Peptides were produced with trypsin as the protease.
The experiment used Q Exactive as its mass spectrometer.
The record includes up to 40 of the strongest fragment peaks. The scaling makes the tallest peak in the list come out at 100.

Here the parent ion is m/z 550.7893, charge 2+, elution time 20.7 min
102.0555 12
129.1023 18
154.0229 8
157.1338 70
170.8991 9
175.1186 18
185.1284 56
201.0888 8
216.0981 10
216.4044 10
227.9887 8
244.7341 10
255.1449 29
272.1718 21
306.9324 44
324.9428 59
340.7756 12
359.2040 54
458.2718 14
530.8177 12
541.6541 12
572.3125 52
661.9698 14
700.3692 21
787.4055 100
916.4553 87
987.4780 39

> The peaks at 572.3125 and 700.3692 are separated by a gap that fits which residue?
The residue matching the gap of 128.0567 is glutamine (Q), residue mass 128.0586.

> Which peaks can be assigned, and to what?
{"175.1186": "y1 +R", "272.1718": "y2 +P", "359.2040": "y3 +S", "458.2718": "y4 +V", "572.3125": "y5 +N", "700.3692": "y6 +Q", "787.4055": "y7 +S", "916.4553": "y8 +E", "987.4780": "y9 +A", "185.1284": "b2 +LA", "255.1449": "y2-NH3", "157.1338": "a2", "201.0888": "int AE", "216.0981": "int SQ", "102.0555": "immonium E"}

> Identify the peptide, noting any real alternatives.
LAESQNVSPR
Posterior probability: 99%